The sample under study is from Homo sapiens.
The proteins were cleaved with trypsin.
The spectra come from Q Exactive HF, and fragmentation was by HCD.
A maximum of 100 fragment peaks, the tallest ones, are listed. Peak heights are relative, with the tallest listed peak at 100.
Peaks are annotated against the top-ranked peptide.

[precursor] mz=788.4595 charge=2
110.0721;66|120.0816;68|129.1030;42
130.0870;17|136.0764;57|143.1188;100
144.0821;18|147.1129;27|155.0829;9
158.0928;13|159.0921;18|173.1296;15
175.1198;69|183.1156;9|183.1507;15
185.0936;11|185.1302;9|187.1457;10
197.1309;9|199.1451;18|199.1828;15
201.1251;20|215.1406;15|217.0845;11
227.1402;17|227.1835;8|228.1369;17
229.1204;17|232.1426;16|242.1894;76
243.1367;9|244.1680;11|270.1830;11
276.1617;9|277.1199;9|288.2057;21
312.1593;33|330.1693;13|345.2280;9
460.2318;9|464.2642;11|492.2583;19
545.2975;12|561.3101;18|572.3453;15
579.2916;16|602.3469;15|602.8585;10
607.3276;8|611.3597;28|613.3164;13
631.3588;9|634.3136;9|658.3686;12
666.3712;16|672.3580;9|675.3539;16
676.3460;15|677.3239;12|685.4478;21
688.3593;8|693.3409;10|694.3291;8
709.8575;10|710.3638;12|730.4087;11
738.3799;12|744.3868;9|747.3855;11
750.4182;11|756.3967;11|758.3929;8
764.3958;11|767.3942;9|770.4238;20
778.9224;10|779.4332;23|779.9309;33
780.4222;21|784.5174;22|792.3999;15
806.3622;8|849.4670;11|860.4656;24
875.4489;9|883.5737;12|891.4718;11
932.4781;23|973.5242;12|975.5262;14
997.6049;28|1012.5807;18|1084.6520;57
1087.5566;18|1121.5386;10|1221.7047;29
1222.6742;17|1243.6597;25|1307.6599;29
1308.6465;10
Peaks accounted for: 175.1198 [y1 +R]; 232.1426 [y2 +G]; 345.2280 [y3 +I]; 572.3453 [y5 +NL]; 685.4478 [y6 +I]; 784.5174 [y7 +V]; 883.5737 [y8 +V]; 997.6049 [y9 +N]; 1084.6520 [y10 +S]; 1221.7047 [y11 +H]; 611.3597 [y11^2]; 227.1402 [b2 +[+27.9949]-VV]; 492.2583 [b4 +QH]; 579.2916 [b5 +S]; 693.3409 [b6 +N]; 792.3999 [b7 +V]; 891.4718 [b8 +V]; 158.0928 [y1-NH3]; 602.3469 [y11-H2O^2]; 666.3712 [y12-H2O^2]; 607.3276 [b11-H2O^2]; 199.1451 [a2]; 464.2642 [a4]; 779.4332 [prec-H2O^2]; 779.9309 [prec-NH3^2]; 110.0721 [immonium H]
Rank 1: [+27.9949]-VVQHSNVVINLIGR
Confidence in the match: 85%
Precursor mass error: +9.6 ppm
Bonds covered: 11 of 13
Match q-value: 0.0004
Taxon: Homo sapiens
Precursor neutral mass: 1574.904 Da
Order not shown by the fragments: V1-V2, N10-L11